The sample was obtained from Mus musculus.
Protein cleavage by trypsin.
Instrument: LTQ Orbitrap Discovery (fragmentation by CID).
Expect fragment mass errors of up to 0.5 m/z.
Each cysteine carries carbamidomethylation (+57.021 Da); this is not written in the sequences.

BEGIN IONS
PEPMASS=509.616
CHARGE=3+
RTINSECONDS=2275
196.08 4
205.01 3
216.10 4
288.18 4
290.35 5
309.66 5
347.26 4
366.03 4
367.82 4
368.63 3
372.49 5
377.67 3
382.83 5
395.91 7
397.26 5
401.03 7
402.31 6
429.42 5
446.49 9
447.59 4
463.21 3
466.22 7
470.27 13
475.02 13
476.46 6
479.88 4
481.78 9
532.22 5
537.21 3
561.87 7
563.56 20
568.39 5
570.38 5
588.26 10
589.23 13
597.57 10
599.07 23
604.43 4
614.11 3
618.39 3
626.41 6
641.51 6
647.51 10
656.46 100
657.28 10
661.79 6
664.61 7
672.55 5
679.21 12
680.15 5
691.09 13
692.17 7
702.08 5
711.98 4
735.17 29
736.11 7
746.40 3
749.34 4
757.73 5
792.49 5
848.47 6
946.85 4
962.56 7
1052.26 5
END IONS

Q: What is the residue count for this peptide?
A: 13 residues.

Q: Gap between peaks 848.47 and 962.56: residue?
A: The match is asparagine (N): gap 114.09, residue mass 114.04.

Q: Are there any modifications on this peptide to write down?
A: No modification to report.

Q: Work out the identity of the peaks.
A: 475.02 [y(4)], 588.26 [y(5)], 735.17 [y(6)], 848.47 [y(7)], 962.56 [y(8)], 481.78 [y(8)^2], 563.56 [y(9)^2], 599.07 [y(10)^2], 656.46 [y(11)^2], 216.10 [b(2)], 679.21 [b(6)], 470.27 [b(8)^2], 626.41 [b(11)^2], 691.09 [b(12)^2], 647.51 [y(11)-18^2], 680.15 [b(6)+i], 736.11 [y(6)+i]

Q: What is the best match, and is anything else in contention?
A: SKDAYNIFLKAEK
ID confidence: 99%

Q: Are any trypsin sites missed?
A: 2 skipped, after K2 and K10.

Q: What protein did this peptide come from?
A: Leucine-rich PPR motif-containing protein, mitochondrial (Lrpprc, Q6PB66), residues 1047 to 1059.

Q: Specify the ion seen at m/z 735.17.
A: That's y(6) at m/z 735.17, in other words the last 6 residues (FLKAEK), charge 1+.